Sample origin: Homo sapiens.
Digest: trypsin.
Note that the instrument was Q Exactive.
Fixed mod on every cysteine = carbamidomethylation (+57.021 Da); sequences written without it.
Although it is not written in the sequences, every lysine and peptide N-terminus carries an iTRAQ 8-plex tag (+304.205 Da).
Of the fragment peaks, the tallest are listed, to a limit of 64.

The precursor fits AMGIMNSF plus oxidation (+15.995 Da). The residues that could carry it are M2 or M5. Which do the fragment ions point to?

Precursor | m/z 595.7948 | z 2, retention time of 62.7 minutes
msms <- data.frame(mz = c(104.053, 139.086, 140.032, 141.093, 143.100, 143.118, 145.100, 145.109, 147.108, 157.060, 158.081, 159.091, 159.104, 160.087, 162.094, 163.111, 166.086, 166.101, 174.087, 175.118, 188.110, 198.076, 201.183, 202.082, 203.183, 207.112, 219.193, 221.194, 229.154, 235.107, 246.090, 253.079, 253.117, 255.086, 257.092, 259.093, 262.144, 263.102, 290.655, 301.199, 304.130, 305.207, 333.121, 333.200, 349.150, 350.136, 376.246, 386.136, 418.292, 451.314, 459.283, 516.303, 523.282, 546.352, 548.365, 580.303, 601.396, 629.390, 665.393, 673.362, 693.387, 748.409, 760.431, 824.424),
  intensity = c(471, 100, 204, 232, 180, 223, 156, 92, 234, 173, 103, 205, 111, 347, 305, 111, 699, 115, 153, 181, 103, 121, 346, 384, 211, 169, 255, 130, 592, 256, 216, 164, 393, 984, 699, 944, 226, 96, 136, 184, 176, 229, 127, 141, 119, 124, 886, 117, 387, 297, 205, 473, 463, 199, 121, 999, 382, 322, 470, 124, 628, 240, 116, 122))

Fits M2, not M5: b2 at 523.282, b3 at 580.303 and b4 at 693.387. Answer: M2 (AM[+15.9949]GIMNSF).

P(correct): 99%
Matched peaks: 104.053: M immonium, 166.086: y1, 235.107: y2-H2O, 253.117: y2, 333.121: internal MNS, 349.150: y3-H2O, 350.136: y3-NH3, 376.246: b1, 459.283: b2-CH4SO, 516.303: b3-CH4SO, 523.282: b2, 580.303: b3, 629.390: b4-CH4SO, 665.393: a4, 693.387: b4, 760.431: b5-CH4SO, 824.424: b5